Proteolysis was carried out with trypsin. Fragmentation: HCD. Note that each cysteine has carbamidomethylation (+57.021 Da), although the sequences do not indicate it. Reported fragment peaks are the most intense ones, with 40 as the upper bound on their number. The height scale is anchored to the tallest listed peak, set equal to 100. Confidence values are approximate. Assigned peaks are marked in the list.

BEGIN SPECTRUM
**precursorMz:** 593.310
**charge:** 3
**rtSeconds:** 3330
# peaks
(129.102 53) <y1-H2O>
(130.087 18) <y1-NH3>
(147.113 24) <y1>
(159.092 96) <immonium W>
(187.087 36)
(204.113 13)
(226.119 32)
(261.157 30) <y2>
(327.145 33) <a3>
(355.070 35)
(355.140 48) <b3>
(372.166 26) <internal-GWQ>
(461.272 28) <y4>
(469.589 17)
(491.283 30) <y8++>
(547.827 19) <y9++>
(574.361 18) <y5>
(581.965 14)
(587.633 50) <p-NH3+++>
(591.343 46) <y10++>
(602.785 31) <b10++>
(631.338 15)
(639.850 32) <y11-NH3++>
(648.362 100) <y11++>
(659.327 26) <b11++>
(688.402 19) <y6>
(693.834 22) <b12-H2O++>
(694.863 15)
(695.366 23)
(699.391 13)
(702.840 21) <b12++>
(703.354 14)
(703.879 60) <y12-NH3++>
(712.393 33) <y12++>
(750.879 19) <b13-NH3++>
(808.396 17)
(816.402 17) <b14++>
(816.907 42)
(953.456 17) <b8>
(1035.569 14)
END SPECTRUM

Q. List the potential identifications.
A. [-17.0265]-QGWQNSIRHNLSLNK (high)

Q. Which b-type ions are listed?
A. b3, b8, b10, b11, b12 and b14.

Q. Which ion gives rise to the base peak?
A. m/z 648.362 corresponds to y11++, i.e. the last 11 residues (NSIRHNLSLNK), charge 2+.

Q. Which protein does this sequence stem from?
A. Forkhead box protein G1 (FOXG1, P55316), residues 223 to 237.

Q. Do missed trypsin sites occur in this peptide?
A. 1, after R8.